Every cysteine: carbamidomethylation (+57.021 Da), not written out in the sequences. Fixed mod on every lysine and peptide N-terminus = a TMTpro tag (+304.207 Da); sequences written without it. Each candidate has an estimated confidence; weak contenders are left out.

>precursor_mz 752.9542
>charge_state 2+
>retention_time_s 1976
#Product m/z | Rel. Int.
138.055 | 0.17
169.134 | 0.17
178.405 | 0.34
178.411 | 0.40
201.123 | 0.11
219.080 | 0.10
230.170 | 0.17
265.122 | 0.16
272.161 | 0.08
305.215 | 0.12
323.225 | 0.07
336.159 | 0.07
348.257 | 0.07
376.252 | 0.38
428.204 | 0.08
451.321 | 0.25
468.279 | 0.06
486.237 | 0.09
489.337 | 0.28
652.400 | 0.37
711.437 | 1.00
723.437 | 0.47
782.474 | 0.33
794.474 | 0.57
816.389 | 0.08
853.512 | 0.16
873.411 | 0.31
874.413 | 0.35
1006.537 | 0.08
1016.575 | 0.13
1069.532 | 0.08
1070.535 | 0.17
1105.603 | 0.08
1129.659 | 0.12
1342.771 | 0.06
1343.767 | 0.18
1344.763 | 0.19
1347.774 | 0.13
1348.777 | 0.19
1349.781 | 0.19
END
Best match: ALYAAPYK
Estimated confidence: secure, 99%
Modified residues: only the fixed ones; Chemical formula: C60[13C]14H115N11[15N]4O17; Theoretical neutral mass: 1503.8946 Da; Matched intensity: 51%; Bond coverage: 6 of 7; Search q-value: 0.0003; Protein match: Glycolipid transfer protein (GLTP, Q9NZD2); Neutral mass: 1503.894 Da; Residues whose order the peaks leave open: P6-Y7
Interpreted peaks:
711.437 → y3
794.474 → b5
723.437 → b4
376.252 → b1
652.400 → b3
782.474 → y4
489.337 → b2
451.321 → y1
853.512 → y5
1016.575 → y6
305.215 → cleaved tag
1129.659 → y7
348.257 → a1

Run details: The biological source of the sample is Homo sapiens. Conditions of this sample: strain: HCT116; material: cell lysate; extract: soluble fraction after 48-58 °C heat gradient; multiplexed treatments: water control, O-acetyl-ADP-ribose, ADP-ribose, nicotinamide, NAD, AMP (1 mM each). Digestion enzyme: trypsin. Precursors were fragmented using HCD; instrument: Orbitrap Fusion Lumos.